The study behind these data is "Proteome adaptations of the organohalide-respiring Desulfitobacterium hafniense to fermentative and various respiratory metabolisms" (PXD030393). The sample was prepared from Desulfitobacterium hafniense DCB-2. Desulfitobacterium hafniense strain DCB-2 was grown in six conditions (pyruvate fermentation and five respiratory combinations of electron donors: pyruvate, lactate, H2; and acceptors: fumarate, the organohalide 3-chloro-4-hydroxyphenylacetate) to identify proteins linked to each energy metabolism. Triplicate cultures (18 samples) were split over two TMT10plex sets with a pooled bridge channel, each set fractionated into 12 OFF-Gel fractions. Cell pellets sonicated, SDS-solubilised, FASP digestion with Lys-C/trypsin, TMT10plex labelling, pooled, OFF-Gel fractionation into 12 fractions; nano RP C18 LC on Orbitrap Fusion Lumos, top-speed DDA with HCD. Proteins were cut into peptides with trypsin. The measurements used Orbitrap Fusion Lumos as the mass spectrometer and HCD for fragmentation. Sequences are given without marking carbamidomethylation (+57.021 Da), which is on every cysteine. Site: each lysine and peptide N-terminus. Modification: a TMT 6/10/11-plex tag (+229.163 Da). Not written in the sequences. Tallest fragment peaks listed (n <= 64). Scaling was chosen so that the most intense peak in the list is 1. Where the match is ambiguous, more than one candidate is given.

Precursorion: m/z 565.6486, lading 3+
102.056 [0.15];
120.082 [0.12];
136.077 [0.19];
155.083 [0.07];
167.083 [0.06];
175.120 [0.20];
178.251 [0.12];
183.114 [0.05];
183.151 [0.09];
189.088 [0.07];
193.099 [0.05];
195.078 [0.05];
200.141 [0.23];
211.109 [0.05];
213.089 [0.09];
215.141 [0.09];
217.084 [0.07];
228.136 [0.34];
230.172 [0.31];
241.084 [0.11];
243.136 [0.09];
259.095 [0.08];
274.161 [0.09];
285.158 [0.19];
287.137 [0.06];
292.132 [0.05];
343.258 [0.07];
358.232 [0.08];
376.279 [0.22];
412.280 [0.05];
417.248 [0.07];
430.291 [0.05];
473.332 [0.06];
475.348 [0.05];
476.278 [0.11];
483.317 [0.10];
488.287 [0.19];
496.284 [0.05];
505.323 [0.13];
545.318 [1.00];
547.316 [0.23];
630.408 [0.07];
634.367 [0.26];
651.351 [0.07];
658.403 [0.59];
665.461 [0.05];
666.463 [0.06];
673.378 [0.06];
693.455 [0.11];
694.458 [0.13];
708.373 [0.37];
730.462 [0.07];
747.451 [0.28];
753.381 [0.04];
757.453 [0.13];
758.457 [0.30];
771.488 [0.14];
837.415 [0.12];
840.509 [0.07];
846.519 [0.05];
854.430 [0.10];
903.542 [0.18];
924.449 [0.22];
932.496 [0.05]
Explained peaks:
175.120,y1 +R
417.248,y3 +LE
488.287,y4 +A
651.351,y5 +Y
708.373,y6 +G
837.415,y7 +E
924.449,y8 +S
343.258,b1 +I
430.291,b2 +S
545.318,b3 +D
658.403,b4 +L
771.488,b5 +L
287.137,y2-NH3
412.280,b2-H2O
840.509,b6-H2O
630.408,a4
292.132,internal GYA
102.056,imm(E)
136.077,imm(Y)
230.172,intact tag
Rank 1: ISDLLSEGYALER
Certainty: very strong, 99%
Molecular formula: C72[13C]4H124N17[15N]O25; Calculated monoisotopic mass: 1693.9090 Da; Share of listed intensity explained: 45%; Taxon: Desulfitobacterium hafniense; Precursor neutral mass: 1693.924 Da